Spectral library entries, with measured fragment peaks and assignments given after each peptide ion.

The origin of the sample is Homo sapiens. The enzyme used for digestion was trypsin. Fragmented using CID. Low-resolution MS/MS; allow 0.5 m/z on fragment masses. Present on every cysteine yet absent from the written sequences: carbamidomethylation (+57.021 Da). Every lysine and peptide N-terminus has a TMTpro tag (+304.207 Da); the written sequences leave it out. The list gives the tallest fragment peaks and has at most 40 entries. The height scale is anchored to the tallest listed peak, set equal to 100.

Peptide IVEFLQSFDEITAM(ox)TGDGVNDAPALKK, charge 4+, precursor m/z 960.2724
451.28|30 y1
582.88|99 y5++
583.46|33
618.44|41 a3
732.94|100
733.56|41
758.43|58
793.47|25 b4
810.96|47 y10++
811.47|31
854.87|27
863.98|31
868.45|36 y11++
890.44|48 b13-H2O++
890.96|25
896.97|97 y12++
897.53|50
906.54|41 b5
939.78|26
942.36|25
943.47|40
944.45|27
947.46|63 y13++
948.04|34
948.59|29
1012.04|45
1021.00|56 y14++
1021.57|39
1034.59|55 b6
1056.53|49 y15++
1057.06|34
1098.08|28 y16-H2O++
1098.65|35
1107.04|67 y16++
1107.60|37
1205.43|27
1250.57|66
1251.13|28
1625.81|50 b11
1626.78|29 b11 iso1
How sure: confident, 99%